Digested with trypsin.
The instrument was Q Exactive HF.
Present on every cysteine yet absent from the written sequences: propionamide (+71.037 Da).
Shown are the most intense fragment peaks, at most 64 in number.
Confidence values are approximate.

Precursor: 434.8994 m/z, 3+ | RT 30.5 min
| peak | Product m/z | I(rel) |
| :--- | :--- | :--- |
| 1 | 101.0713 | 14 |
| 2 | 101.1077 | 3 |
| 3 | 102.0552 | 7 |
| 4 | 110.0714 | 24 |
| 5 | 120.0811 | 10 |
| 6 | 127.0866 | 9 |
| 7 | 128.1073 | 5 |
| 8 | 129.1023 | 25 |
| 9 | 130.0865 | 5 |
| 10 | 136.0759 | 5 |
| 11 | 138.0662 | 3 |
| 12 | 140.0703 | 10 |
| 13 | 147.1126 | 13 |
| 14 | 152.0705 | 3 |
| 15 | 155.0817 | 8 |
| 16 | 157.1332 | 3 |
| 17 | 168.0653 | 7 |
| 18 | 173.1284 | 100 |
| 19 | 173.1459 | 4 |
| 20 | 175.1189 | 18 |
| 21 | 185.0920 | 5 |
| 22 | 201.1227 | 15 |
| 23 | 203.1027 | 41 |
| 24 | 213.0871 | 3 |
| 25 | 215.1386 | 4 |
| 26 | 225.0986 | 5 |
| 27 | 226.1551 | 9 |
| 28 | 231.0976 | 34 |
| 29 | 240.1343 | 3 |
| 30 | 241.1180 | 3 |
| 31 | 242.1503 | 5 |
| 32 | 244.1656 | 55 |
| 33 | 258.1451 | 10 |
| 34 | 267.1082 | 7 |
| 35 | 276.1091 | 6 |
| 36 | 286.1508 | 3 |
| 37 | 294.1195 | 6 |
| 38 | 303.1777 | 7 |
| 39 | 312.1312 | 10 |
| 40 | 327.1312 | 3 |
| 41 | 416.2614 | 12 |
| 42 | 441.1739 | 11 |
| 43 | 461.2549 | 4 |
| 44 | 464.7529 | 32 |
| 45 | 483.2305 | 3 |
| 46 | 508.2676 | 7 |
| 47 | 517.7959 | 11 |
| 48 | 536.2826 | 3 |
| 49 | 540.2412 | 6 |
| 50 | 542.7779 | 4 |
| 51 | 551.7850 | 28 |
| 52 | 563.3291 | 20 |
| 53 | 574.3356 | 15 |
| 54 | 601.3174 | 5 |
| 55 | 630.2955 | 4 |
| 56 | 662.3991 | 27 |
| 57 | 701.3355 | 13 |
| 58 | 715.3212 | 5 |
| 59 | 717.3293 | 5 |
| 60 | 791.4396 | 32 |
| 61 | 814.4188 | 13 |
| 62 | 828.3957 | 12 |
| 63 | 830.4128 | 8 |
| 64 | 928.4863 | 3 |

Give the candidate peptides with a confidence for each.
TVSSHEVFLQR (99%)

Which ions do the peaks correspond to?
Imm-Q	101.0713
Imm-E	102.0552
Imm-H	110.0714
Imm-F	120.0811
a2	173.1284
y1	175.1189
b2	201.1227
int(SH)	225.0986
int(LQ)	242.1503
int(HE)	267.1082
y2-NH3	286.1508
int(SSH-H2O)	294.1195
y2	303.1777
int(SSH)	312.1312
y3	416.2614
int(SSHE)	441.1739
y7++	464.7529
y8++	508.2676
y9-H2O++	542.7779
y9++	551.7850
y4	563.3291
y10++	601.3174
y5	662.3991
y6	791.4396

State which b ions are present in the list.
b2.

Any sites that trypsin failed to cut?
There are none.

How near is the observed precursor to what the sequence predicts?
Calculated m/z 434.8982 implies an error of +2.7 ppm.